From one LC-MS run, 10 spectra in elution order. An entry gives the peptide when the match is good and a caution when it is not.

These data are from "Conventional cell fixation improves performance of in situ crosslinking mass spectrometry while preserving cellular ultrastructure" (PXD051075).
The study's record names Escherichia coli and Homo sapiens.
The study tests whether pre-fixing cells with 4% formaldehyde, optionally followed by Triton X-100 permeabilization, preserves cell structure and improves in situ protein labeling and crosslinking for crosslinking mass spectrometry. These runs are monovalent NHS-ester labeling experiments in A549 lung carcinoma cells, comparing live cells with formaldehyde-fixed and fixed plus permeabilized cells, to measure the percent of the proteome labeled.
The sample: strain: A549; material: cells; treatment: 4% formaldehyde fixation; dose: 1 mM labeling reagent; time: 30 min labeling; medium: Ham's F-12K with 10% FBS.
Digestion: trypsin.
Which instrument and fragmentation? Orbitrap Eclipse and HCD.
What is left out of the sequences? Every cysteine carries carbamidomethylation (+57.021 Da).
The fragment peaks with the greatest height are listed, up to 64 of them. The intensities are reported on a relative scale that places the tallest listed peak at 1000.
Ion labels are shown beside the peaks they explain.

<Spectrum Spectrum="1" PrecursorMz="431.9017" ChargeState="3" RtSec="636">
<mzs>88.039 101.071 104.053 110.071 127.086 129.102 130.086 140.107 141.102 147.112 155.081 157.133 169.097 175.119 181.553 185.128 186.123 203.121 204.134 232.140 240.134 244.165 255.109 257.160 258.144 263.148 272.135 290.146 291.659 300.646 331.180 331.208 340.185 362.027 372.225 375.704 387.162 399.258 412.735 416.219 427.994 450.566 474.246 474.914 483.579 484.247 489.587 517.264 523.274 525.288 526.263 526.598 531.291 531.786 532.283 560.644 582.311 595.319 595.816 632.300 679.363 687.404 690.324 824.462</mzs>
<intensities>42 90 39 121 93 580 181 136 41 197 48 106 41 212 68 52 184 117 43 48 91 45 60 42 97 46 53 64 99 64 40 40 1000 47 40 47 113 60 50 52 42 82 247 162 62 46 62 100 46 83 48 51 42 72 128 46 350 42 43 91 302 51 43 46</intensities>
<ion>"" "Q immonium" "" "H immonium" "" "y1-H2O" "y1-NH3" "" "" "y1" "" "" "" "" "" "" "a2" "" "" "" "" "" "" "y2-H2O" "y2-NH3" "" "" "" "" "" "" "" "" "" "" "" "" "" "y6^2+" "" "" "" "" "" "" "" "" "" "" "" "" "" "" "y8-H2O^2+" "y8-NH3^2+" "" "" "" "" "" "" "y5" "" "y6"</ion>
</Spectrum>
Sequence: NVQQHEK[+56.0262]VQK (possible)

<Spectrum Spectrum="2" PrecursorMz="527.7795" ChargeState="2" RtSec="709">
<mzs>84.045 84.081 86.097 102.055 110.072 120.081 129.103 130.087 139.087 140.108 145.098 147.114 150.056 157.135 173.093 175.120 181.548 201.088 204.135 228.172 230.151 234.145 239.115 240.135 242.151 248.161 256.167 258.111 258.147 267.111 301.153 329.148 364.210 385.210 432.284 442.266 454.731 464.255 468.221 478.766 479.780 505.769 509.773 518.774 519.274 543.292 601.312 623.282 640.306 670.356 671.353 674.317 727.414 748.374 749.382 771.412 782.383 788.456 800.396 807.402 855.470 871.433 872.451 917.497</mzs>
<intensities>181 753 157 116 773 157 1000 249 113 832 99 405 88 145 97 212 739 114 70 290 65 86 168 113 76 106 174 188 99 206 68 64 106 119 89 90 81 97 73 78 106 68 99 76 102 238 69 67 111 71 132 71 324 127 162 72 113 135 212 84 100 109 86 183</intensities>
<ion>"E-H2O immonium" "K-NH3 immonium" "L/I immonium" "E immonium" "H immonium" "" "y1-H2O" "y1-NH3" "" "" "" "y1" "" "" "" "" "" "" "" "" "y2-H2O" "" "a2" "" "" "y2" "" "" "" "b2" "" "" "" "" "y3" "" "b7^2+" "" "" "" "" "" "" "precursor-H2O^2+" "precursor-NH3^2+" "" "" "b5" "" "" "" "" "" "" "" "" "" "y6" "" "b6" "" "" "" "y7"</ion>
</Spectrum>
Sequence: HEENLK[+56.0262]TK (probable)
Elemental formula: C45H75N13O16 | Calculated mass: 1053.5455 Da

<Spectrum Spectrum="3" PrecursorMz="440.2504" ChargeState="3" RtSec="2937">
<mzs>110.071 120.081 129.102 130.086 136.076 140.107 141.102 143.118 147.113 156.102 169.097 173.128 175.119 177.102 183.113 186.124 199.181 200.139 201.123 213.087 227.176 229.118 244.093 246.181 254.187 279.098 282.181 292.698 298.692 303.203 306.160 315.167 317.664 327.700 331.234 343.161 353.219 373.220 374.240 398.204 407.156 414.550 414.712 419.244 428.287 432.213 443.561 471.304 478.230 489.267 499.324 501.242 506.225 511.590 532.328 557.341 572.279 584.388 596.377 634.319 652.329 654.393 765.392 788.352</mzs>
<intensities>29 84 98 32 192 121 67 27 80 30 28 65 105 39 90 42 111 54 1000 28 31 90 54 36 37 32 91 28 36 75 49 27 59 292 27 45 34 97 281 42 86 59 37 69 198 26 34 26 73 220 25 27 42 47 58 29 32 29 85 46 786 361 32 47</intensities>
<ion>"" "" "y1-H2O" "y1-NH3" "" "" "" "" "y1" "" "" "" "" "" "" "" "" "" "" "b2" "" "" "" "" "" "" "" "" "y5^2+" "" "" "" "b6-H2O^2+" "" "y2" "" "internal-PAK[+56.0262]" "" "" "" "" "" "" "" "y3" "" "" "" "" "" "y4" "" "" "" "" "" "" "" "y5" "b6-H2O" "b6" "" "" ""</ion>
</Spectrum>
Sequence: PDPAK[+56.0262]SAPAPK[+56.0262]K (probable)
Elemental formula: C60H99N15O18 | Calculated mass: 1317.7293 Da

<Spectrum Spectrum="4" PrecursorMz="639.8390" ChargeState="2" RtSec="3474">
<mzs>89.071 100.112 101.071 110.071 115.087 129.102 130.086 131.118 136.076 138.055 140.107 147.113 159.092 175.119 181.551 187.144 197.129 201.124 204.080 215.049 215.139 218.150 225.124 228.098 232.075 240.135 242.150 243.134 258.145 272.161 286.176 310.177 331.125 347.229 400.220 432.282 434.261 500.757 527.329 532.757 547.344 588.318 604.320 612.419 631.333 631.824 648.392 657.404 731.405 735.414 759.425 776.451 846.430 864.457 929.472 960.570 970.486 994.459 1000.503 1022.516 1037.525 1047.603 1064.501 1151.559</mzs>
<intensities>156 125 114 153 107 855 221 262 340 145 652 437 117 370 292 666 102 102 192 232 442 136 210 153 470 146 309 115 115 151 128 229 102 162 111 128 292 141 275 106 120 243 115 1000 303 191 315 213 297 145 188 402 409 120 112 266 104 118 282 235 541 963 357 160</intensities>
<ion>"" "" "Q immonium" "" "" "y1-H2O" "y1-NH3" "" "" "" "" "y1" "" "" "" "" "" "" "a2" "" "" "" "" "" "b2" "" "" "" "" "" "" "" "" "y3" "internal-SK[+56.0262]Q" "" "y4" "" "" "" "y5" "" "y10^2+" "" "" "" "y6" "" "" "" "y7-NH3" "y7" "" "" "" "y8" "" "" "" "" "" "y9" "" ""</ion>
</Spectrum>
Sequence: ACSK[+56.0262]QTLSSLK (probable)
Elemental formula: C53H95N15O19S | Calculated mass: 1277.6649 Da

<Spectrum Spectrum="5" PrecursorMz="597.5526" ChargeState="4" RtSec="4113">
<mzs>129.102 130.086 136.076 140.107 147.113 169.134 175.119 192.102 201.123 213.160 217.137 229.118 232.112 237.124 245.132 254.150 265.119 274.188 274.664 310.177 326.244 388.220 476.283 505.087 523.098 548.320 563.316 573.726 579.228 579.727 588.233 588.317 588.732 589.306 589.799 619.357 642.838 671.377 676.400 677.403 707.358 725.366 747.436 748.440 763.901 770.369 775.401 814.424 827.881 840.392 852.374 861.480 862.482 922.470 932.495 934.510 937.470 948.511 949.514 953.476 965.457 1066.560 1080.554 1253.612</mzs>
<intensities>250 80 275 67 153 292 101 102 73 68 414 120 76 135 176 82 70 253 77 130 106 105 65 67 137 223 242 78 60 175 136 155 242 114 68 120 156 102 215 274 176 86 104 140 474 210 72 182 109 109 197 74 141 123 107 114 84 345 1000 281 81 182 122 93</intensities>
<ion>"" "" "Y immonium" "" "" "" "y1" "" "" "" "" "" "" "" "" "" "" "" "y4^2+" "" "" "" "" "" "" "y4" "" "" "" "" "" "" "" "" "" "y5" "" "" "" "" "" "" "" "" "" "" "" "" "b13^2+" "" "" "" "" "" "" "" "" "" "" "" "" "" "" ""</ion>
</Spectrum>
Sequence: LPHEK[+56.0262]HHNQPYCGIAPYIR at M+1 (possible)

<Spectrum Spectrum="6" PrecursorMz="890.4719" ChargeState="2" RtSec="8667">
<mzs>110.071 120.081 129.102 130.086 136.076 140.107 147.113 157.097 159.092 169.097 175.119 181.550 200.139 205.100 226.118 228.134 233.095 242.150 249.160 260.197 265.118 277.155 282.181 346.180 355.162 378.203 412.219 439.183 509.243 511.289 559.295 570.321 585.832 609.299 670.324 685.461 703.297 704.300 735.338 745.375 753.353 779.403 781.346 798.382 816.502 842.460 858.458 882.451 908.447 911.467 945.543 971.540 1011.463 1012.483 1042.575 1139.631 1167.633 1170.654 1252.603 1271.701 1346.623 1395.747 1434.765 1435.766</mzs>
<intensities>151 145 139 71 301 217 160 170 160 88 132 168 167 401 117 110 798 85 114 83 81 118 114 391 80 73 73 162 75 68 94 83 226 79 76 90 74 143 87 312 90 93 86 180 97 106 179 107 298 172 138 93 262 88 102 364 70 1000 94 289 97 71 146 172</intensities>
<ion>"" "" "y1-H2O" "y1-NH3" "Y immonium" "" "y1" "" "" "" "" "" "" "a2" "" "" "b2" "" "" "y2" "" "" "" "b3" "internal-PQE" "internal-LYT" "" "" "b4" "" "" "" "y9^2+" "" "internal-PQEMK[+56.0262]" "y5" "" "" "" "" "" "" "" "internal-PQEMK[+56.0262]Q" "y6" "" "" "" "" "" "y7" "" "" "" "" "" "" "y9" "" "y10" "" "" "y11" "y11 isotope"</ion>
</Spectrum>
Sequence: TMLYTPQEMK[+56.0262]QIIK (probable)
Elemental formula: C80H134N18O23S2 | Calculated mass: 1778.9311 Da

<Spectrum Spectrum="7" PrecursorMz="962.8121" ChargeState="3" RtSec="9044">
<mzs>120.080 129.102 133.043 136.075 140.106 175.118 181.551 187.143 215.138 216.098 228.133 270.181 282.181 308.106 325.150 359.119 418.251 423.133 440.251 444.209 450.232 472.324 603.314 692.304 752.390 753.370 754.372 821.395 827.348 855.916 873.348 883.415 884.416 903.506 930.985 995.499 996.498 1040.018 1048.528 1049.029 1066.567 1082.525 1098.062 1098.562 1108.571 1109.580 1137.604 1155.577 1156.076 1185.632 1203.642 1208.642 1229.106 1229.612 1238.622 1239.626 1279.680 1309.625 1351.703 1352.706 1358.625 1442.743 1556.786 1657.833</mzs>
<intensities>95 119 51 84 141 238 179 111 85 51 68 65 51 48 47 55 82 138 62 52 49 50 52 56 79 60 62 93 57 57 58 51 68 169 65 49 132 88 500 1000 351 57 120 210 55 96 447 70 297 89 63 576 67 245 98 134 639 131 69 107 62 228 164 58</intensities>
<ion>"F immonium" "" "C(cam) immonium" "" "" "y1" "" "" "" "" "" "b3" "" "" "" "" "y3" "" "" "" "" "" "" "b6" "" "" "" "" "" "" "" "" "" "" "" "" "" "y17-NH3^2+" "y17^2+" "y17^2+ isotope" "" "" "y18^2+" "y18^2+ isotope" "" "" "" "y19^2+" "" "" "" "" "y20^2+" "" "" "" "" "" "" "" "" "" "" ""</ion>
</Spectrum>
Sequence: LGVCFDVPTASVTEIQEK[+56.0262]WHDSRR (unlikely)

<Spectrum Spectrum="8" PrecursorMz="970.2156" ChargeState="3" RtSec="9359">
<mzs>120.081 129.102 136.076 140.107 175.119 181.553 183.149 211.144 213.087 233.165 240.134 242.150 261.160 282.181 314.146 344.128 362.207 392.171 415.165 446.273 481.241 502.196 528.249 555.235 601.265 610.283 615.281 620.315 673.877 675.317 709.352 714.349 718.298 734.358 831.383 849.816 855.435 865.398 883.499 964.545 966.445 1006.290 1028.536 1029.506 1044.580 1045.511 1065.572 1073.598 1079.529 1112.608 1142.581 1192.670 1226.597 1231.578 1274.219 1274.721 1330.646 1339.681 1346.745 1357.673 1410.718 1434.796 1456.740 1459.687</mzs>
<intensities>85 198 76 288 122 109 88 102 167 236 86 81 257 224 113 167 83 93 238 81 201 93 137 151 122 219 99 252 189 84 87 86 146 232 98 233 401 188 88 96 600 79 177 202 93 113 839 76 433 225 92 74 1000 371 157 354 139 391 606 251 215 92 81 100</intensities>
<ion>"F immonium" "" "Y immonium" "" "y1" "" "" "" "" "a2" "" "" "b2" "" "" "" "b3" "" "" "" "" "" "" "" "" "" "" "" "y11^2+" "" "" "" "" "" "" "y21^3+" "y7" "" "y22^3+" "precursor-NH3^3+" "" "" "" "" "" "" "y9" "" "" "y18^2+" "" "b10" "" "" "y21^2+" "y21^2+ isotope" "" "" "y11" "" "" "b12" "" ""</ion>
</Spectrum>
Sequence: IFTPLLHQIELEKPK[+56.0262]PIPYIYGSR (possible)

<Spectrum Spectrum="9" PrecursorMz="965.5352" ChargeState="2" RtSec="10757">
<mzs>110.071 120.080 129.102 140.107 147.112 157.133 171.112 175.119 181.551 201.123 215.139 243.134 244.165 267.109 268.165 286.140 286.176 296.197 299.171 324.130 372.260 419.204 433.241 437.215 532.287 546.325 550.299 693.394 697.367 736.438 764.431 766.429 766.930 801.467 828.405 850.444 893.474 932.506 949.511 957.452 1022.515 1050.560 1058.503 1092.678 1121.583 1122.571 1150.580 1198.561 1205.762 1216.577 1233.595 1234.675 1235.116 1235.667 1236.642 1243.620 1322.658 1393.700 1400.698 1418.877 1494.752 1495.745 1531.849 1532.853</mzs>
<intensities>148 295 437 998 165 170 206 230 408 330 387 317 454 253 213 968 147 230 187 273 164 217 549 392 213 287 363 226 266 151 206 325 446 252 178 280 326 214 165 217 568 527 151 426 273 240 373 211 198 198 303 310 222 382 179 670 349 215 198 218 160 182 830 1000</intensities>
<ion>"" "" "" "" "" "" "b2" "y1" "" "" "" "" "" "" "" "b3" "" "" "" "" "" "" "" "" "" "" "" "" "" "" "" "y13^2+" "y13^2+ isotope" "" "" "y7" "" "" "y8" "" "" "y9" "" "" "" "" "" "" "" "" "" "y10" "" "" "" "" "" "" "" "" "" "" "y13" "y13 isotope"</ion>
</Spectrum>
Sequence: GLDIPSIK[+56.0262]TVINYDVAR (probable)
Elemental formula: C87H144N22O27 | Calculated mass: 1929.0571 Da

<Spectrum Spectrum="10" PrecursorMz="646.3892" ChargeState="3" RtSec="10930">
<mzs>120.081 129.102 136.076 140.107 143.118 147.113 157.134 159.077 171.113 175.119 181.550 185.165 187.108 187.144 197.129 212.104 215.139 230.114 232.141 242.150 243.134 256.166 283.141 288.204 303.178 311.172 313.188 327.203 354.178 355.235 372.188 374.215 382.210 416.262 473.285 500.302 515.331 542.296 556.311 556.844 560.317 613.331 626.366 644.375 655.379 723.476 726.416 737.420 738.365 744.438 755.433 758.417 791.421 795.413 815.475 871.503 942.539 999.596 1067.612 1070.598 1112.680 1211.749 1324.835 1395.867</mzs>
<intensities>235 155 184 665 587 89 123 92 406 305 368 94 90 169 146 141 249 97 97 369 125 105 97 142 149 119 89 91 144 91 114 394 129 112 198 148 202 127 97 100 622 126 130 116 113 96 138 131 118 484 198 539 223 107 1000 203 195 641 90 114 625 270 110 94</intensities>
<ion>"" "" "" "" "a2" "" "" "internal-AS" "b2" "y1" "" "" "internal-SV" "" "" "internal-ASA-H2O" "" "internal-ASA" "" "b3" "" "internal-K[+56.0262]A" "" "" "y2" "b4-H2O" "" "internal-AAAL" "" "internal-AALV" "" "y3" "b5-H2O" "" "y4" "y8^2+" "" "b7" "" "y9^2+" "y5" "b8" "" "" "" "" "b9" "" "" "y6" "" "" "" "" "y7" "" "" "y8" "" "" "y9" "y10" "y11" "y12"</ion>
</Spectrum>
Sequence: AVASAAAALVLK[+56.0262]AK[+56.0262]SVAQR (probable)
Elemental formula: C86H153N25O25 | Calculated mass: 1936.1469 Da